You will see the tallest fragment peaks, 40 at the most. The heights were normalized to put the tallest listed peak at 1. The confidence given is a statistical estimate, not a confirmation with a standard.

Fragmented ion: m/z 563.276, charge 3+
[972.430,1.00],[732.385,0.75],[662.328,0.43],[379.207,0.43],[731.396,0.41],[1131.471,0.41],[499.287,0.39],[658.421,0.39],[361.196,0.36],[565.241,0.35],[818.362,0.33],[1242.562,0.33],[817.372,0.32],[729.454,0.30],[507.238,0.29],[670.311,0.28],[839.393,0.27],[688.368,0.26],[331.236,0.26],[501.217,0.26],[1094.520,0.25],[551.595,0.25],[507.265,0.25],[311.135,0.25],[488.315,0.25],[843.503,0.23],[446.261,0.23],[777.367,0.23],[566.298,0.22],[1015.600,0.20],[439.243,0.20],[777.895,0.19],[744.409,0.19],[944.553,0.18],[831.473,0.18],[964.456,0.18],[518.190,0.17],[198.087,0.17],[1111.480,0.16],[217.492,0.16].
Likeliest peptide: HQIQSYT[Dehydrated]C[Carbamidomethyl]EIDALK
Conf.: long shot
Other possibilities: HQIQSYTC[Carbamidomethyl]E[Dehydrated]IDALK - long shot; HQIQS[Dehydrated]YTC[Carbamidomethyl]EIDALK - long shot
The site of the modification is ambiguous.
Precursor neutral mass: 1686.806 Da
Annotated peaks (first sequence): 331.236 y3 | 361.196 b3-H2O | 379.207 b3 | 446.261 y4 | 507.265 b4 | 518.190 int(C[Carbamidomethyl]EID) | 565.241 b9++ | 1094.520 y9 | 1111.480 b9-H2O | 1242.562 b10

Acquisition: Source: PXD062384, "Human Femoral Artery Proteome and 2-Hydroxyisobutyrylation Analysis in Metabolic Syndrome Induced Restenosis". Species: Homo sapiens. Tissue ground in liquid nitrogen, lysed in Triton X-100 buffer with protease inhibitors, acetone precipitated, trypsin digested, reduced and alkylated, desalted on Strata X SPE; Khib peptide enrichment for the modification analysis; timsTOF Pro LC-MS/MS. Proteolysis: trypsin. MS instrument: timsTOF Pro. These are deconvoluted peaks, so an ion of higher charge, the precursor included, can appear at its 1+ m/z.